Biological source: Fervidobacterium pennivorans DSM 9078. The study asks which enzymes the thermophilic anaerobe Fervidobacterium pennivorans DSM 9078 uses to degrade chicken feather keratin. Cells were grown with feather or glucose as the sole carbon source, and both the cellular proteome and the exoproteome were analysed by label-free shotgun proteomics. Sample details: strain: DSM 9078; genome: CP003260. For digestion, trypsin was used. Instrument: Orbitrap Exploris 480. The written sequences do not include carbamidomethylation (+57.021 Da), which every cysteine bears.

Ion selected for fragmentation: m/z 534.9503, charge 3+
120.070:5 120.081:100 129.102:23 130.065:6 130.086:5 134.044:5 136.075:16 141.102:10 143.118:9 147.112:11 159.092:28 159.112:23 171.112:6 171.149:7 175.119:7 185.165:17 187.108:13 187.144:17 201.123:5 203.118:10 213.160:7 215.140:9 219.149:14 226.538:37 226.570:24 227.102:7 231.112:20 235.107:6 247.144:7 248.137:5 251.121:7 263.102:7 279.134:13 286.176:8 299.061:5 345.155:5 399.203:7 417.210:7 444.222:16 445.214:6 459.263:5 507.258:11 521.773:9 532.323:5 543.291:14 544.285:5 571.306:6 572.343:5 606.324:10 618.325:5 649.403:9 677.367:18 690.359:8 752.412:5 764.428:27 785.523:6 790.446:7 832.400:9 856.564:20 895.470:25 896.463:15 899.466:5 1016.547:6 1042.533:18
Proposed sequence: QFSVVFMDLNKFK
Match confidence: near certain, 99%
Modified residues: none
Mass error: +0.9 ppm
Intensity explained: 36%
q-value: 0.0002
Order not shown by the fragments: Q1-V4, L9-F12
Fragment matches: 120.081 (F immonium), 764.428 (y6), 895.470 (y7), 129.102 (y1-18), 1042.533 (y8), 444.222 (b4-18), 543.291 (b5-18), 147.112 (y1), 521.773 (y8^2+), 649.403 (y5), 286.176 (int(SVV)), 690.359 (b6-18), 571.306 (y9^2+), 345.155 (b3-18), 130.086 (y1-17), 248.137 (a2)